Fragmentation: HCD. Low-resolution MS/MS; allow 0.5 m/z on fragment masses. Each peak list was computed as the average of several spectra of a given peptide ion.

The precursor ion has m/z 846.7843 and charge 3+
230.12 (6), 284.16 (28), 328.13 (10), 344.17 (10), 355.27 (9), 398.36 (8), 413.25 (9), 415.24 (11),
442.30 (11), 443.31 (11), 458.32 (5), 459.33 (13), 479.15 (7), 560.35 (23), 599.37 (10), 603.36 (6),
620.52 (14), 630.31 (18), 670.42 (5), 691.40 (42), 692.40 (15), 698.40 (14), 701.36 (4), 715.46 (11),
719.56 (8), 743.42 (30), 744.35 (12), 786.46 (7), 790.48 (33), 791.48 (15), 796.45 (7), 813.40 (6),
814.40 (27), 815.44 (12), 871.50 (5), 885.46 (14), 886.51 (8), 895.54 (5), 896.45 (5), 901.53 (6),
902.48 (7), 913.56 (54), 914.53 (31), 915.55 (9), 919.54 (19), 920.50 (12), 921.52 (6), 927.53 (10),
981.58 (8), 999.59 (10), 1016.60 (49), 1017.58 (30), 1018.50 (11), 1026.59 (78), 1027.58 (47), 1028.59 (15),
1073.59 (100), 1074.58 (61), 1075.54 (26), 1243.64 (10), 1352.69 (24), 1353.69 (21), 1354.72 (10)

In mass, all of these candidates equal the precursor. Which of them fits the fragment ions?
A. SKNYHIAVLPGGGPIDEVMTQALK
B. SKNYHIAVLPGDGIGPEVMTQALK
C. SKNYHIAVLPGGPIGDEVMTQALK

Best fit: B

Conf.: 0.99
Fragment matches: 230.12: y4 2+, 442.30: y4-NH3, 459.33: y4, 560.35: y5, 630.31: b5, 691.40: y6, 692.40: y6 13C, 743.42: b6, 744.35: b6 13C, 786.46: a7, 790.48: y7, 791.48: y7 13C, 796.45: b7-H2O, 813.40: y16 2+, 814.40: b7, 815.44: b7 13C, 895.54: b8-H2O, 901.53: y8-H2O, 902.48: y8-NH3, 913.56: b8, 914.53: b8 13C, 919.54: y8, 920.50: y8 13C, 999.59: y9-NH3, 1016.60: y9, 1017.58: y9 13C, 1026.59: b9, 1027.58: b9 13C, 1073.59: y10, 1074.58: y10 13C, 1243.64: y12, 1352.69: b13, 1353.69: b13 13C